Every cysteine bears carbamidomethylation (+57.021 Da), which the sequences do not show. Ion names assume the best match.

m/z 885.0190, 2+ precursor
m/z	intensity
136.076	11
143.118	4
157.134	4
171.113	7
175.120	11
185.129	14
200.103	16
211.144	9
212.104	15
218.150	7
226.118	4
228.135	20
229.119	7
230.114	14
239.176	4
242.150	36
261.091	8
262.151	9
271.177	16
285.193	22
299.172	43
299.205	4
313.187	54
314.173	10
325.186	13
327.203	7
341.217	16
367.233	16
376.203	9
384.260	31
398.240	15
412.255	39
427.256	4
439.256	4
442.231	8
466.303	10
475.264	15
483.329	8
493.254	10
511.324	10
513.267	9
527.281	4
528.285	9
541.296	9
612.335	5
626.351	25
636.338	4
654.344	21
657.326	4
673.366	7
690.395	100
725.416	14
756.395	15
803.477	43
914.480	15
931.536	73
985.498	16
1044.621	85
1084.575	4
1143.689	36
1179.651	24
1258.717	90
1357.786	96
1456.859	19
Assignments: 690.395: y(6), 1357.786: y(12), 1258.717: y(11), 1044.621: y(9), 931.536: y(8), 313.187: b(4), 803.477: y(7), 299.172: internal AGAV, 412.255: b(5), 1143.689: y(10), 242.150: b(3), 384.260: a(5), 626.351: b(7), 285.193: a(4), 228.135: internal GAV, 1456.859: y(13), 200.103: internal AGA, 341.217: internal VIQ, 185.129: b(2), 725.416: b(8), 175.120: y(1), 511.324: b(6), 314.173: internal VVD, 262.151: y(2), 211.144: internal IP, 483.329: a(6), 171.113: internal AV, 327.203: internal GAVV, 673.366: y(6)-17, 143.118: internal AV-28, 157.134: a(2), 427.256: internal VDVI
Proposed peptide: LAGAVVDVIQIPAFLSR
Estimated confidence: very strong, 99%
Mods: none | Molecular formula: C82H137N21O22 | Calculated mass: 1768.0247 Da | Mass error: -0.7 ppm | Bond coverage: 12 of 16 | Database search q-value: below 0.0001 | Protein's organism: Paracoccus denitrificans | Neutral mass: 1768.023 Da | Residues the ladder does not order: L1-A2, P12-L15

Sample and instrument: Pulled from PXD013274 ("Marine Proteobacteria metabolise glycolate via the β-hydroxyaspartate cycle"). Species of origin: Paracoccus denitrificans PD1222. The study asks how marine Proteobacteria assimilate glyoxylate derived from glycolate, and proposes the β-hydroxyaspartate cycle. The proteome of Paracoccus denitrificans grown on glycolate was compared with growth on succinate, with four replicate cultures per carbon source. Conditions of this sample: strain: PD1222; material: cells; time: mid-exponential phase; extract: SDS lysate, tryptic peptides (SP3). Cleavage enzyme: trypsin. Instrument of acquisition: Q Exactive.